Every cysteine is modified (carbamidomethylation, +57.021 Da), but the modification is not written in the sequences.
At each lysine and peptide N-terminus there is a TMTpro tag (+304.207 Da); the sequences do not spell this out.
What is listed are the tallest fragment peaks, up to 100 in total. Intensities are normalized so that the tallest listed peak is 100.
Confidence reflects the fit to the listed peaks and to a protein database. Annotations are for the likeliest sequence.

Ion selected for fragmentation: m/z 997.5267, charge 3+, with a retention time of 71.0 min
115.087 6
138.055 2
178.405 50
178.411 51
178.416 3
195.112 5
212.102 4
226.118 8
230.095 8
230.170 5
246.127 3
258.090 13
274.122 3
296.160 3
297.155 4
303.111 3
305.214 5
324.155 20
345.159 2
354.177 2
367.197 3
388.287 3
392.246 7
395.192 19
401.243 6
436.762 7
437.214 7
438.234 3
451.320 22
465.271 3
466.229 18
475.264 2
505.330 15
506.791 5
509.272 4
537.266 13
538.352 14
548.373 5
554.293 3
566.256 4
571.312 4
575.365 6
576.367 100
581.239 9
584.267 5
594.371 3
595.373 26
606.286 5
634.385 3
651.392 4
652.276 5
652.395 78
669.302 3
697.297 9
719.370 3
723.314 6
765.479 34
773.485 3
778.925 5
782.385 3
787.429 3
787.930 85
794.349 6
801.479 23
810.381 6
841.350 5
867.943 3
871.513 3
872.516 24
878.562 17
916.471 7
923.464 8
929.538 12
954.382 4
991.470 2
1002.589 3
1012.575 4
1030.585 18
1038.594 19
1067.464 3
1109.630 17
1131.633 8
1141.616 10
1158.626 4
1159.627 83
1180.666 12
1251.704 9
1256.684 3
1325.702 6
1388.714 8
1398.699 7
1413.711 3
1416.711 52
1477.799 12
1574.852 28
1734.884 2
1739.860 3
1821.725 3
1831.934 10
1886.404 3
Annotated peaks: 451.320 y1 +K, 538.352 y2 +S, 595.373 y3 +G, 652.395 y4 +G, 765.479 y5 +L, 878.562 y6 +L, 1038.594 y7 +C, 1109.630 y8 +A, 1180.666 y9 +A, 1251.704 y10 +A, 1477.799 y12 +PE, 1574.852 y13 +P, 787.930 y13^2, 1734.884 y14 +C, 867.943 y14^2, 1831.934 y15 +P, 916.471 y15^2, 392.246 b1 +S, 505.330 b2 +L, 576.367 b3 +A, 801.479 b5 +PQ, 872.516 b6 +A, 929.538 b7 +G, 1030.585 b8 +T, 1159.627 b9 +E, 1256.684 b10 +P, 1416.711 b11 +C, 1739.860 b14 +PPE, 634.385 y4-H2O, 778.925 y13-H2O^2, 1012.575 b8-H2O, 1141.616 b9-H2O, 1398.699 b11-H2O, 548.373 a3, 773.485 a5, 1002.589 a8, 1131.633 a9, 1388.714 a11, 195.112 int PP, 226.118 int PQ, 230.095 int PC-CO, 246.127 int CL-CO, 258.090 int PC, 274.122 int CL, 297.155 int APQ, 303.111 int AAC, 324.155 int PPE, 345.159 int ACL, 354.177 int PQAG, 395.192 int PPEA, 466.229 int PPEAA, 537.266 int PPEAAA, 581.239 int PCPPE, 584.267 int PQAGTE, 652.276 int PCPPEA, 305.214 whole tag
Best hit: SLAPQAGTEPCPPEAAACLLGGSK (confidence 0.99)
Mods: only the fixed ones; Theoretical neutral mass: 2989.5498 Da; Matched intensity: 77%

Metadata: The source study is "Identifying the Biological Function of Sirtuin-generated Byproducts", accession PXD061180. Species sampled: Homo sapiens. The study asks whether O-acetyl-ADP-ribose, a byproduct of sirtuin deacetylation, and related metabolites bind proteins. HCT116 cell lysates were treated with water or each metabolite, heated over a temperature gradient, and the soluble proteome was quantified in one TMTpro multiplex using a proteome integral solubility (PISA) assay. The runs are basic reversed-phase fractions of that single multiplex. The sample: strain: HCT116; material: cell lysate; extract: soluble fraction after 48-58 °C heat gradient; multiplexed treatments: water control, O-acetyl-ADP-ribose, ADP-ribose, nicotinamide, NAD, AMP (1 mM each). Proteins were digested with trypsin. Instrument: Orbitrap Fusion Lumos; fragmentation: HCD.